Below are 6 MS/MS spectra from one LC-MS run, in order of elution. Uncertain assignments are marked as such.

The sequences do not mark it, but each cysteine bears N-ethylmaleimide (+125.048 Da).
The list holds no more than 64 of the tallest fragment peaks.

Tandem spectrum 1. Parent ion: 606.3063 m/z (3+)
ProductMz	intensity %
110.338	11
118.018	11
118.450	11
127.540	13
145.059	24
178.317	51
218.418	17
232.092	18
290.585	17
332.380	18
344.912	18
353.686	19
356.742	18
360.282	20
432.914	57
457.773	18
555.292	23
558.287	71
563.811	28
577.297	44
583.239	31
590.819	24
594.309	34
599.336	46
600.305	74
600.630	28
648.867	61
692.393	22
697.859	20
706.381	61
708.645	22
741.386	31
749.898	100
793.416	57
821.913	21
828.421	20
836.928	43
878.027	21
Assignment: SGSSSDVAMGGSRPRPIR, strong, 90%
Peak labels: 145.06 [b2], 232.09 [b3], 558.29 [y16³⁺], 563.81 [y10²⁺], 577.30 [y17³⁺], 590.82 [y11-NH3²⁺], 599.34 [y11²⁺], 600.31 [precursor-H2O³⁺], 600.63 [precursor-NH3³⁺], 648.87 [y12²⁺], 697.86 [y13-NH3²⁺], 706.38 [y13²⁺], 741.39 [y14-NH3²⁺], 749.90 [y14²⁺], 793.42 [y15²⁺], 821.91 [b17²⁺], 828.42 [y16-NH3²⁺], 836.93 [y16²⁺]

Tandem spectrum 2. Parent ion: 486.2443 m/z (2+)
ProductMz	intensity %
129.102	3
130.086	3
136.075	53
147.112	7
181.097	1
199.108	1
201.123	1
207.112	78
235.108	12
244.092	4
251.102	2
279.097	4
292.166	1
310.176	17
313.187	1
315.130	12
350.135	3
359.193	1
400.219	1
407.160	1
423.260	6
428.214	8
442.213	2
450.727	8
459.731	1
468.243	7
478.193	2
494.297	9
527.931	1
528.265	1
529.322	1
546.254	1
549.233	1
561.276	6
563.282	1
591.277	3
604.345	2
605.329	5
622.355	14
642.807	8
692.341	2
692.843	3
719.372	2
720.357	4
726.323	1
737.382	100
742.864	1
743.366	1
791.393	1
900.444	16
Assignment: AYDQALYK, very strong, 99%
Peak labels: 129.10 [y1-H2O], 130.09 [y1-NH3], 136.08 [imm(Y)], 147.11 [y1], 207.11 [a2], 235.11 [b2], 244.09 [int DQ], 251.10 [int YD-CO], 279.10 [int YD], 292.17 [y2-H2O], 310.18 [y2], 313.19 [int QAL], 315.13 [int DQA], 350.14 [b3], 423.26 [y3], 428.21 [int DQAL], 442.21 [y7-NH3²⁺], 450.73 [y7²⁺], 478.19 [b4], 494.30 [y4], 549.23 [b5], 605.33 [y5-NH3], 622.36 [y5], 719.37 [y6-H2O], 720.36 [y6-NH3], 737.38 [y6], 900.44 [y7]

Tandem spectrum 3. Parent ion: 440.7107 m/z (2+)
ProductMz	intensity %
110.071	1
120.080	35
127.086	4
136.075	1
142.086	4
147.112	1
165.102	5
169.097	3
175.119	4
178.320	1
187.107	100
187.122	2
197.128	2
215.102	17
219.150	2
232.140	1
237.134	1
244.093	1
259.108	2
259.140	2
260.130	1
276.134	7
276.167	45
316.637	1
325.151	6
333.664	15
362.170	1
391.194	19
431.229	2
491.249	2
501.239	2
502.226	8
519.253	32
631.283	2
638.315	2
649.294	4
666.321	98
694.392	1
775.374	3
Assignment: DVFQDTR, very strong, 99%
Peak labels: 120.08 [imm(F)], 175.12 [y1], 187.11 [a2], 215.10 [b2], 244.09 [int QD], 259.14 [y2-NH3], 260.13 [y4²⁺], 276.13 [int FQ], 276.17 [y2], 325.15 [y5-NH3²⁺], 333.66 [y5²⁺], 362.17 [b3], 391.19 [y3], 501.24 [y4-H2O], 502.23 [y4-NH3], 519.25 [y4], 649.29 [y5-NH3], 666.32 [y5]

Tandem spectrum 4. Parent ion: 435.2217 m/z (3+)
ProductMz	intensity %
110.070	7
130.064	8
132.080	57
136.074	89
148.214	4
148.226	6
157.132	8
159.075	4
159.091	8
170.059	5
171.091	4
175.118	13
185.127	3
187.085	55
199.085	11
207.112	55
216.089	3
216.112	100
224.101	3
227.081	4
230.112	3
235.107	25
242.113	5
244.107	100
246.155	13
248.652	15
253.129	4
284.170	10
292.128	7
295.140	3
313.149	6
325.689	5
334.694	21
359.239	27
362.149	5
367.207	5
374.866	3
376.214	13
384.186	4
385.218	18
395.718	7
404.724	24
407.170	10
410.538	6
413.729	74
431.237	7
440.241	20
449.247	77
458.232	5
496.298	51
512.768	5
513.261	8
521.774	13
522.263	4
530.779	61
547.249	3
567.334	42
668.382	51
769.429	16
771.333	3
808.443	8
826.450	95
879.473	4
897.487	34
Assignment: GWYAGTTAHLAR, very strong, 99%
Peak labels: 110.07 [imm(H)], 136.07 [imm(Y)], 157.13 [int LA-CO], 159.08 [int GT], 159.09 [imm(W)], 175.12 [y1], 185.13 [int LA], 207.11 [int YA-CO], 216.11 [a2], 230.11 [int AGT], 235.11 [int YA], 244.11 [b2], 246.16 [y2], 248.65 [y4²⁺], 284.17 [y5²⁺], 292.13 [int YAG], 325.69 [y6-H2O²⁺], 334.69 [y6²⁺], 359.24 [y3], 376.21 [y7-H2O²⁺], 385.22 [y7²⁺], 404.72 [y8-H2O²⁺], 407.17 [b3], 413.73 [y8²⁺], 440.24 [y9-H2O²⁺], 449.25 [y9²⁺], 496.30 [y4], 521.77 [y10-H2O²⁺], 522.26 [y10-NH3²⁺], 530.78 [y10²⁺], 567.33 [y5], 668.38 [y6], 769.43 [y7], 808.44 [y8-H2O], 826.45 [y8], 879.47 [y9-H2O], 897.49 [y9]

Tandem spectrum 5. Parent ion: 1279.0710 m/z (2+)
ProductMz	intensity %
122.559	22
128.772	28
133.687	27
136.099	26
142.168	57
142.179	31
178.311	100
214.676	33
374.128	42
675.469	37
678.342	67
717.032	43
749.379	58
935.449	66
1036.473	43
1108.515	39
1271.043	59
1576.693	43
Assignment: SGNDLASFNTSNGNAATGEAGAASSASK, weak, 60%
Peak labels: 374.13 [b4], 678.34 [y8], 749.38 [y9], 935.45 [y11], 1036.47 [y12]

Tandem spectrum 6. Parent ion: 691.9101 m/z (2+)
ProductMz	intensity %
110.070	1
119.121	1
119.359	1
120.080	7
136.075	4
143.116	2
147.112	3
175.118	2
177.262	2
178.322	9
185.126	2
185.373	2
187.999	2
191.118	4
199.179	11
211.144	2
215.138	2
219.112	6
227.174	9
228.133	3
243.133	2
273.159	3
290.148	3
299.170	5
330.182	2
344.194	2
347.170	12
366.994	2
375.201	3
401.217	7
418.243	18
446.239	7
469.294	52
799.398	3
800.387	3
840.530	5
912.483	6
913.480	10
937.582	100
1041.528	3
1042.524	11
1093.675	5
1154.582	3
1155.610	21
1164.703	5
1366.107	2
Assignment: AFAGVPPIVAITAR, weak, 55%; alternatively AFAGVPPLVAITAR, very weak, 30%
Peak labels (best match): 120.08 [imm(F)], 175.12 [y1], 185.13 [int AI], 191.12 [a2], 211.14 [int PI], 215.14 [int IT], 219.11 [b2], 228.13 [int AGV], 290.15 [b3], 330.18 [y3-NH3], 347.17 [b4], 375.20 [int FAGV], 418.24 [a5], 446.24 [b5], 469.29 [y9²⁺], 840.53 [y8], 937.58 [y9], 1093.68 [y11], 1164.70 [y12]

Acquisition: Species in the dataset: Yarrowia lipolytica and Rhodotorula toruloides. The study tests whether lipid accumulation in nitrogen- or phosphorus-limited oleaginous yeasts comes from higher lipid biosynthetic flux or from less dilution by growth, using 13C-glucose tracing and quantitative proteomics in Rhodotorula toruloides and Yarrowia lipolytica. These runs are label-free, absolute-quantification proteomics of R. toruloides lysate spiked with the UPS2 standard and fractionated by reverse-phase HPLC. Recorded for this sample: strain: IFO0880; material: cells; method: label-free data-dependent acquisition, Orbitrap Fusion Lumos. Digested with trypsin. Tandem mass spectra were obtained by HCD.